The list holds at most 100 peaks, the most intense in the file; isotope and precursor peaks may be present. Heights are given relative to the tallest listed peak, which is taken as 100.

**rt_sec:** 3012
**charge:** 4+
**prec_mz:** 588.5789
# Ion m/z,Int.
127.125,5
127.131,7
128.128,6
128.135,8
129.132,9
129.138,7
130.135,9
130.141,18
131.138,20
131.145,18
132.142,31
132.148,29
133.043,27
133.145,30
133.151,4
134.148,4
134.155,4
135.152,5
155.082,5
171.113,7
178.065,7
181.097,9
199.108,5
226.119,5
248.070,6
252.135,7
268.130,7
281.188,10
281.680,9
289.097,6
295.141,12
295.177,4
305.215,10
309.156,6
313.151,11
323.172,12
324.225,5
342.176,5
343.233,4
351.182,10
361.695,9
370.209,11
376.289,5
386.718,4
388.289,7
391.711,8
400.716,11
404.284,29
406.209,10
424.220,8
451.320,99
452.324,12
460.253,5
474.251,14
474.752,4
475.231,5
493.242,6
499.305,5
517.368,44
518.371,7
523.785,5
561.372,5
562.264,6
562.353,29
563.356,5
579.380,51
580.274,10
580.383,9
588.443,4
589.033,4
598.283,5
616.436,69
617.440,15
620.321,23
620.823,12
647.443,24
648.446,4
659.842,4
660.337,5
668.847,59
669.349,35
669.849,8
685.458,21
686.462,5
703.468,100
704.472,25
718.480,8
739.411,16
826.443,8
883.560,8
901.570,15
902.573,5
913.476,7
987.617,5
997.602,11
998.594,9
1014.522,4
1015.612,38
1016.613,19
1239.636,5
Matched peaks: reporter (127.13), reporter (127.13), reporter (128.13), reporter (128.14), reporter (129.13), reporter (129.14), reporter (130.14), reporter (130.14), reporter (131.14), reporter (131.15), reporter (132.14), reporter (132.15), immonium C(cam) (133.04), reporter (133.15), reporter (133.15), reporter (134.15), reporter (134.16), reporter (135.15), internal PG (155.08), internal PT-CO (171.11), internal PT-H2O (181.10), internal PT (199.11), internal PGA (226.12), internal SC(cam) (248.07), internal PPG (252.14), y2-NH3^2 (281.68), internal C(cam)Q (289.10), internal PTN-H2O (295.14), tag ion (305.22), internal NPP (309.16), internal PTN (313.15), internal PPGA (323.17), y3-NH3^2 (361.70), y3^2 (370.21), a1 (376.29), b1 (404.28), internal PPGAT (424.22), y1 (451.32), y1 M+1 (452.32), b2 (517.37), b2 M+1 (518.37), y2-H2O (561.37), y2-NH3 (562.35), y2-NH3 M+1 (563.36), y2 (579.38), y2 M+1 (580.38), b3 (616.44), b3 M+1 (617.44), y9^2 (620.32), y9^2 M+1 (620.82), y10-H2O^2 (659.84), y10-NH3^2 (660.34), y10^2 (668.85), y10^2 M+1 (669.35), y10^2 M+2 (669.85), b4-H2O (685.46), b4-H2O M+1 (686.46), b4 (703.47), b4 M+1 (704.47), y3 (739.41), y4 (826.44), b6-H2O (883.56), b6 (901.57), b6 M+1 (902.57), y5 (913.48), a7 (987.62), b7-H2O (997.60), y6 (1014.52), b7 (1015.61), b7 M+1 (1016.61), y9 (1239.64)
Possible peptides:
  (tmtpro)-VLVSPTNPPGATSSC(cam)QK(tmtpro) - 99%
Modified residues: a TMTpro tag on the N-terminus, carbamidomethylation on C15 and a TMTpro tag on K17
Precursor mass error: +2.3 ppm
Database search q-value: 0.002
Organism: Mus musculus
Neutral mass: 2350.286 Da
Stretches of unproven order: P5-T6, P9-A11

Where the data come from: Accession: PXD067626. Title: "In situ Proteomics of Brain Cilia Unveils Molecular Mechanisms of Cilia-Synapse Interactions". Species: Mus musculus. The sample: extract: streptavidin-enriched biotinylated proteins; fraction: fraction 9. Peptides were generated by digestion with trypsin. Fragmentation was done with HCD.